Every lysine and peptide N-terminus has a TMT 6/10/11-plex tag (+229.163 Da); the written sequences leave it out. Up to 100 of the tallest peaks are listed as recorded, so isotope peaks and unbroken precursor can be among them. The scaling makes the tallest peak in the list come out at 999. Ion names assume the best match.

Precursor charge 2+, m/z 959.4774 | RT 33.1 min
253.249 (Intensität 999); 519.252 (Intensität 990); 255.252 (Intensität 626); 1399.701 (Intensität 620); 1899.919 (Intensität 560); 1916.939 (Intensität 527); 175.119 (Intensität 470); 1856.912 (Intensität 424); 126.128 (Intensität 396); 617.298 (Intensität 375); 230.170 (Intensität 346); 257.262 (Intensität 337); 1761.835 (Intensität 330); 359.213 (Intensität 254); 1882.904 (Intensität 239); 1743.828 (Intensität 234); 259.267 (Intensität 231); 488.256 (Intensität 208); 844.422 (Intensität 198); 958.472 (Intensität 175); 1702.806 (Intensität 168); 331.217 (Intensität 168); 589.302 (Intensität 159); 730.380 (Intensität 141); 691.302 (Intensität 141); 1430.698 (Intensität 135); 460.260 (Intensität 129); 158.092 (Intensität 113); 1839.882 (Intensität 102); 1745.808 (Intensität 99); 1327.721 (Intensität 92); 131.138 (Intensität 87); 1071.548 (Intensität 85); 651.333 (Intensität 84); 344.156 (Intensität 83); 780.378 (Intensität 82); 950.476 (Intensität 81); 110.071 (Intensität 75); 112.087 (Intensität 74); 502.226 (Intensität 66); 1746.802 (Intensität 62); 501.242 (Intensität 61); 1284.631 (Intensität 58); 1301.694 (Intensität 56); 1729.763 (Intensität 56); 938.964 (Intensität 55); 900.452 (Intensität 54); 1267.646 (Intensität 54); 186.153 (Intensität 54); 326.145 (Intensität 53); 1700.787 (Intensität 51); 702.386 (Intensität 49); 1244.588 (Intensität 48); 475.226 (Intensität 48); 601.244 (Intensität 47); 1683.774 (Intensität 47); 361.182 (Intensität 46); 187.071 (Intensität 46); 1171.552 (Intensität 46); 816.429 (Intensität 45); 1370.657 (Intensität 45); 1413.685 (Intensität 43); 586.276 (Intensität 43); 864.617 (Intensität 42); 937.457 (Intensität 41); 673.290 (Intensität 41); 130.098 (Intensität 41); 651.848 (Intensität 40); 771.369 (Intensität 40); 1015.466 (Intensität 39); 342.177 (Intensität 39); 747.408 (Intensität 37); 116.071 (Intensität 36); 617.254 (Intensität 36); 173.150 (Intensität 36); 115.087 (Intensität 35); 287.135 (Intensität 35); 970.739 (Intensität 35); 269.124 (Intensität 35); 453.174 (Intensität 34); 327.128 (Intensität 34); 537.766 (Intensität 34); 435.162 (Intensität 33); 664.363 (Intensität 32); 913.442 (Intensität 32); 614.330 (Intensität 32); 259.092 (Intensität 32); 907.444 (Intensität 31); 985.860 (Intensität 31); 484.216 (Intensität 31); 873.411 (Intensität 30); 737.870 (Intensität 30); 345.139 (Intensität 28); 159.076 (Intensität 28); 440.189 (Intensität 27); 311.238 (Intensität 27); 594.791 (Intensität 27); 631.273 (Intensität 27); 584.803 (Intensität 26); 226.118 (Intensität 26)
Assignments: 175.12 y1; 361.18 y3; 519.25 y5; 691.30 y7; 537.77 y10^2; 594.79 y11^2; 651.33 y12^2; 1430.70 y13; 780.38 y14^2; 359.21 b1; 488.26 b2; 617.30 b3; 730.38 b4; 844.42 b5; 1071.55 b7; 614.33 b8^2; 1399.70 b10; 1743.83 b14; 158.09 y1-NH3; 287.14 y2-NH3; 344.16 y3-NH3; 501.24 y5-H2O; 502.23 y5-NH3; 617.25 y6-NH3; 673.29 y7-H2O; 1171.55 y11-NH3; 586.28 y11-NH3^2; 1284.63 y12-NH3; 1413.69 y13-NH3; 771.37 y14-H2O^2; 1267.65 b9-NH3; 331.22 a1; 460.26 a2; 589.30 a3; 702.39 a4; 816.43 a5; 950.48 precursor-H2O^2; 159.08 internal GT; 187.07 internal GE; 259.09 internal EE; 342.18 internal LNN; 345.14 internal GTGE; 112.09 imm R-NH3; 230.17 tag ion; 126.13 reporter ion; 131.14 reporter ion
Top hit: EEELNNLRGDGTGER (0.99)
Mods: only the fixed ones
Monoisotopic mass: 1916.9391 Da
Bonds covered: 10 of 14
Residues whose order the peaks leave open: N6-L7, G9-D10, G11-T12, G13-E14

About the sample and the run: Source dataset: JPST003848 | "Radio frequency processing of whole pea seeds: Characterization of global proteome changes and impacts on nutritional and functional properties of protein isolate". Sample: Lathyrus oleraceus subsp. oleraceus. Sample conditions: material: seed protein isolate. Proteolysis was carried out with trypsin. The instrument was Q Exactive.